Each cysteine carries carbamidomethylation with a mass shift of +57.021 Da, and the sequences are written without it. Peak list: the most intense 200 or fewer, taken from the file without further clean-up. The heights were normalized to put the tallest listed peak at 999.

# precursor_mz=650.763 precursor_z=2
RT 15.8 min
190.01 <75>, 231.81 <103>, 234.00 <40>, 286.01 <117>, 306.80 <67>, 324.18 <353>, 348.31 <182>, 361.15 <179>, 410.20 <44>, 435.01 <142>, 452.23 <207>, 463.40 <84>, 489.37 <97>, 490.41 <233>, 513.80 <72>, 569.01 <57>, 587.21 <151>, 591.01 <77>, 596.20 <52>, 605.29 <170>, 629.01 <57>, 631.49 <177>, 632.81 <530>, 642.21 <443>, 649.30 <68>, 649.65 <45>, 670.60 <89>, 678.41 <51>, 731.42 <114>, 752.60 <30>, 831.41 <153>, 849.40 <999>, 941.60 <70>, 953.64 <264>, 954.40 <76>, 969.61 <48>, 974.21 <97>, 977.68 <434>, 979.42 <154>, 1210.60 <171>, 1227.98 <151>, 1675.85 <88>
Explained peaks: 348.31 [y(3) +NSK]; 463.40 [y(4) +D]; 849.40 [y(7) +PCE]; 977.68 [y(8) +K]; 489.37 [y(8)++]; 324.18 [b(2) +YC]; 452.23 [b(3) +K]; 831.41 [y(7)-H2O]; 642.21 [parent-H2O++]
Peptide call: YCKPCEDNSK - firm
Formula: C52H81N15O20S2; Intensity explained: 43%; Backbone bonds with an ion: 4 of 9; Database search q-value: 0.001; From protein: PilC beta-propeller domain-containing protein (dnl_55950, A0A975BDJ5); Species: Desulfonema limicola; Observed mass: 1299.511 Da

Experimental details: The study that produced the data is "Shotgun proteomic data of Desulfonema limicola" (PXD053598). Sample species: Desulfonema limicola str. Jadebusen. The protein sample was treated with trypsin for digestion. The peptides were measured on Bruker Daltonics amaZon series. Fragments were measured at unit resolution, so match them within 0.5 m/z.